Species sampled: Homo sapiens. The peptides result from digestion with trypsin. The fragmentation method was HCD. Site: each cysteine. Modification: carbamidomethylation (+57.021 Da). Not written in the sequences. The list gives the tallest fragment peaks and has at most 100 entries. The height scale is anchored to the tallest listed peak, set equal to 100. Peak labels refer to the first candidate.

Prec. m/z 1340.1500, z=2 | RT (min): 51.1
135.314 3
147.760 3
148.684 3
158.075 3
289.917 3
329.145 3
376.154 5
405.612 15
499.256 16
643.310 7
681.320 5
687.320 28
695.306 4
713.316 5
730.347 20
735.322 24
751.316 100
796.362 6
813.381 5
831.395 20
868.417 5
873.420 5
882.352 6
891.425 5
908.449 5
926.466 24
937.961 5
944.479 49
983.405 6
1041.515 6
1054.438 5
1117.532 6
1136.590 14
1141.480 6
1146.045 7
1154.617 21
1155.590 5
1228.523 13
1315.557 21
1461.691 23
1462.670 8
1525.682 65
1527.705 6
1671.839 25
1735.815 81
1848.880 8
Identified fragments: internal SSGP (329.145); internal PSSNL (499.256); y6 (751.316); b9-H2O (813.381); b9 (831.395); y16++ (868.417); y7 (882.352); b10-H2O (926.466); b10 (944.479); y8 (983.405); b11 (1041.515); y9 (1054.438); y21++ (1117.532); b12-H2O (1136.590); y10 (1141.480); y22++ (1146.045); b12 (1154.617); y11 (1228.523); y12 (1315.557); y14 (1525.682); y16 (1735.815); y17 (1848.880)
Best candidate: TLSSGPSSNLPLPLSSSATMPSMQ(+0.98)CK
ID confidence: 0.99
Modified residues: deamidation on Q24
Calculated mass: 2678.2601 Da
From protein: Glutamate receptor ionotropic, delta-1 (GRID1, Q9ULK0)
Species: Homo sapiens
Measured neutral mass: 2678.285 Da
Order not fixed by the main ion series: T1-S4, P6-N9, P13-L14, P21-K26